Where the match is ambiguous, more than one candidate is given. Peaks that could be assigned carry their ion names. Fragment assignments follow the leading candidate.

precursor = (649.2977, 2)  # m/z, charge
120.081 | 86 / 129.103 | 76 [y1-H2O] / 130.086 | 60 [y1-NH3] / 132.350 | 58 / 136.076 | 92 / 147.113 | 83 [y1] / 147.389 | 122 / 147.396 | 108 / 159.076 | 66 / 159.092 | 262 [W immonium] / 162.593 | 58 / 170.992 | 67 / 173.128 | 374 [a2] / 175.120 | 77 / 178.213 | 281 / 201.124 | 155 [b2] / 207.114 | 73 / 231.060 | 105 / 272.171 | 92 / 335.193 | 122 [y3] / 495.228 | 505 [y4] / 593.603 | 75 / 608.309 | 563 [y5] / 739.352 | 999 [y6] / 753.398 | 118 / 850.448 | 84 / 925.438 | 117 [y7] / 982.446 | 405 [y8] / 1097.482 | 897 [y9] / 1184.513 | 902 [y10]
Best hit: LSDGWMLC(cam)TSK - 99%
Monoisotopic mass: 1296.5842 Da
Intensity explained: 78%
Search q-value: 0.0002
Neutral mass: 1296.581 Da
Residues the ladder does not order: T9-S10

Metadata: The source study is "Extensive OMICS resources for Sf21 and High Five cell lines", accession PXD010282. The study's record names Spodoptera frugiperda and Trichoplusia ni. The sample: strain: High Five; material: cells; extract: tryptic peptides, high pH reversed-phase prefractionated; method: MaxQuant Andromeda peak list, HCD FTMS. Peptides were generated by digestion with trypsin. Fragment m/z values are singly charged equivalents where a charge could be assigned, and as recorded otherwise.